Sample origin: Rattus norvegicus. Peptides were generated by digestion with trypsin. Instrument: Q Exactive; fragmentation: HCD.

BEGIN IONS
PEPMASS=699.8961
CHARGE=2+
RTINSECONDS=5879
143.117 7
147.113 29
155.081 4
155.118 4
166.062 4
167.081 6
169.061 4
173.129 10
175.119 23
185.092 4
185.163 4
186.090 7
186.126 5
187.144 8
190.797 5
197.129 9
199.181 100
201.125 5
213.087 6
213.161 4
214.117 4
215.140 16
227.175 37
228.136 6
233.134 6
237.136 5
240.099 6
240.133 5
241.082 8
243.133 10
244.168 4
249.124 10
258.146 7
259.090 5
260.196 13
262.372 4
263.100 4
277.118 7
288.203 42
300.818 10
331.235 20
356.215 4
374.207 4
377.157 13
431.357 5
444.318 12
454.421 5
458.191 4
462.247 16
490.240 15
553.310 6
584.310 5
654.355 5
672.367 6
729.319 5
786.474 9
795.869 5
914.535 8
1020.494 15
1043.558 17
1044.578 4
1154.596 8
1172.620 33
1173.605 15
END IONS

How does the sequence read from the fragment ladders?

The precursor ion at m/z 699.8961 carries charge 2+, so its neutral mass is 1397.778 Da.

y series (read from the C-terminus; start 19.018, water plus a proton):
y1 147.113: +128.095 = K
y2 260.196: +113.083 = L/I
y3 331.235: +71.039 = A
y4 444.318: +113.083 = L/I
y ion 786.474: +342.156 = an unassigned stretch
y ion 914.535: +128.061 = Q
y ion 1043.558: +129.023 = E
y ion 1172.620: +129.062 = E
What remains between the final y ion and the whole peptide (MH+)? 226.16 = a gap consistent with L/I + L/I

The b series goes from the N-terminus, and its starting value is a proton (1.007):
b2 227.175: +226.168 = a gap consistent with L/I + L/I
b3 356.215: +129.040 = E

Putting the steps together: <226.168>EEQ<342.156>LALK. This is not a full sequence. L stands for leucine or isoleucine, which have the same mass.

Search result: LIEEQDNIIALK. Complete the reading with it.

Gap 226.168 -> LI (226.168)
Gap 342.156 -> DNI (342.154)
Its calculated mass is 1397.777 Da, and the precursor gives 1397.778.

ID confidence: confident, 99%
Peak annotations:
147.113: y1+
199.181: a2+
215.140: internal IE-CO
227.175: b2+
228.136: internal NI
243.133: internal IE
260.196: y2+
331.235: y3+
356.215: b3+
444.318: y4+
786.474: y7+
914.535: y8+
1043.558: y9+
1154.596: y10-H2O+
1172.620: y10+